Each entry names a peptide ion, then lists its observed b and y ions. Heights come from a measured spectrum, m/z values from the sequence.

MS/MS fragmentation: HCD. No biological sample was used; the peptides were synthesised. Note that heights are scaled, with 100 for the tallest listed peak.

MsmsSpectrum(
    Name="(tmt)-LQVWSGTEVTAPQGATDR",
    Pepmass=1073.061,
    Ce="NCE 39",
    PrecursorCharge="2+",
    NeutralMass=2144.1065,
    peaks=[(175.1190, 37, "y1"), (290.1459, 3, "y2"), (343.2543, 48, "b1"), (391.1936, 3, "y3"), (462.2307, 2, "y4"), (471.3128, 100, "b2"), (519.2521, 6, "y5"), (570.3813, 43, "b3"), (744.3635, 24, "y7"), (756.4606, 19, "b4"), (815.4006, 10, "y8"), (843.4926, 9, "b5"), (900.5141, 4, "b6"), (916.4483, 9, "y9"), (1001.5618, 5, "b7"), (1015.5167, 12, "y10"), (1130.6044, 11, "b8"), (1144.5593, 4, "y11"), (1229.6727, 7, "b9"), (1245.6069, 3, "y12"), (1302.6284, 14, "y13"), (1330.7205, 6, "b10"), (1389.6605, 19, "y14"), (1401.7576, 4, "b11"), (1575.7397, 12, "y15"), (1674.8082, 3, "y16"), (1802.8668, 3, "y17")]
)

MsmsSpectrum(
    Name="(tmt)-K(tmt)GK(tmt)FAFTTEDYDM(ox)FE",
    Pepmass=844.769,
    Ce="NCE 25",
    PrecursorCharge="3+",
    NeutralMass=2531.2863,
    peaks=[(148.0604, 18, "y1"), (294.2177, 5, "b1^2"), (295.1288, 100, "y2"), (442.1642, 25, "y3"), (501.3574, 3, "b3^2"), (557.1912, 8, "y4"), (574.8916, 5, "b4^2"), (587.4281, 5, "b1"), (610.4102, 12, "b5^2"), (683.9443, 20, "b6^2"), (720.2545, 5, "y5"), (734.4682, 13, "b7^2"), (784.9920, 10, "b8^2"), (835.2814, 2, "y6"), (849.5133, 25, "b9^2"), (907.0268, 55, "b10^2"), (988.5585, 18, "b11^2"), (1046.0719, 62, "b12^2"), (1119.5896, 28, "b13^2")]
)

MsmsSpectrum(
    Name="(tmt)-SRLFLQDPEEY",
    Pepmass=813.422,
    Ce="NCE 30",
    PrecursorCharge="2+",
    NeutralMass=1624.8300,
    peaks=[(182.0812, 2, "y1"), (487.8029, 4, "b6^2"), (537.2191, 8, "y4"), (545.3163, 100, "b7^2"), (593.8427, 2, "b8^2"), (658.3640, 8, "b9^2"), (722.8853, 9, "b10^2"), (974.5984, 1, "b6"), (1089.6254, 5, "b7")]
)

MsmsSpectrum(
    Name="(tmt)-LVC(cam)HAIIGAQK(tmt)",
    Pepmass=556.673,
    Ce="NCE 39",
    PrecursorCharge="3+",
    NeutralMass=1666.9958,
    peaks=[(343.2543, 7, "b1"), (370.2097, 100, "b4^2"), (376.2757, 23, "y1"), (405.7283, 60, "b5^2"), (442.3227, 16, "b2"), (462.2704, 5, "b6^2"), (504.3343, 14, "y2"), (575.3714, 13, "y3"), (602.3533, 63, "b3"), (632.3929, 45, "y4"), (739.4122, 7, "b4"), (745.4769, 26, "y5"), (810.4493, 4, "b5"), (858.5610, 7, "y6"), (929.5981, 1, "y7")]
)

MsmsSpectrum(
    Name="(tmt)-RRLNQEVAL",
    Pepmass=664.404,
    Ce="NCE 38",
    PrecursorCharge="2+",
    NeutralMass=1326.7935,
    peaks=[(132.1019, 8, "y1"), (203.1390, 13, "y2"), (385.2534, 10, "b4^2"), (386.2713, 8, "b1"), (449.2826, 10, "b5^2"), (513.8040, 100, "b6^2"), (563.3381, 31, "b7^2"), (598.8567, 28, "b8^2"), (942.5367, 5, "y8")]
)

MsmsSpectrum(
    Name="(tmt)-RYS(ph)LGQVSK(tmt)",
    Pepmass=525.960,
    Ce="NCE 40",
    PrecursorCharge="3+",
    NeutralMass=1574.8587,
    peaks=[(193.6393, 14, "b1^2"), (232.1575, 1, "y2^2"), (275.1710, 9, "b2^2"), (358.6701, 7, "b3^2"), (376.2757, 31, "y1"), (386.2713, 7, "b1"), (443.7229, 5, "b5^2"), (463.3078, 100, "y2"), (507.7522, 9, "b6^2"), (549.3347, 4, "b2"), (562.3762, 43, "y3"), (690.4348, 9, "y4"), (747.4562, 15, "y5"), (860.5403, 7, "y6")]
)

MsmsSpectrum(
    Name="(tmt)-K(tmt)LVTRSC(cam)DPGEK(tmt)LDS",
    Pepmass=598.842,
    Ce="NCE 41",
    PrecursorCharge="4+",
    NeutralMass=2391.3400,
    peaks=[(106.0499, 3, "y1"), (221.0768, 4, "y2"), (294.2177, 17, "b1^2"), (350.7597, 12, "b2^2"), (352.9146, 7, "b5^3"), (381.9253, 2, "b6^3"), (400.2939, 20, "b3^2"), (435.2689, 8, "b7^3"), (450.8178, 10, "b4^2"), (473.6112, 100, "b8^3"), (487.7714, 2, "y7^2"), (505.9621, 1, "b9^3"), (524.9692, 3, "b10^3"), (567.9835, 5, "b11^3"), (572.3843, 4, "b6^2"), (652.3997, 2, "b7^2"), (691.4188, 10, "y4"), (700.5121, 2, "b2"), (709.9131, 38, "b8^2"), (786.9503, 3, "b10^2"), (820.4614, 6, "y5"), (851.4716, 5, "b11^2"), (877.4828, 6, "y6"), (974.5356, 26, "y7"), (1418.8190, 1, "b8")]
)

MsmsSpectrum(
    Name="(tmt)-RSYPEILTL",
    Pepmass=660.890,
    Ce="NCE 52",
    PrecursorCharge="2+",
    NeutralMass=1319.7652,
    peaks=[(132.1019, 39, "y1"), (233.1496, 42, "y2"), (367.2133, 67, "b4^2"), (386.2713, 61, "b1"), (431.7346, 100, "b5^2"), (473.3033, 22, "b2"), (488.2767, 5, "b6^2"), (595.3425, 3, "b8^2"), (636.3667, 25, "b3"), (733.4194, 13, "b4"), (862.4620, 71, "b5"), (975.5461, 2, "b6")]
)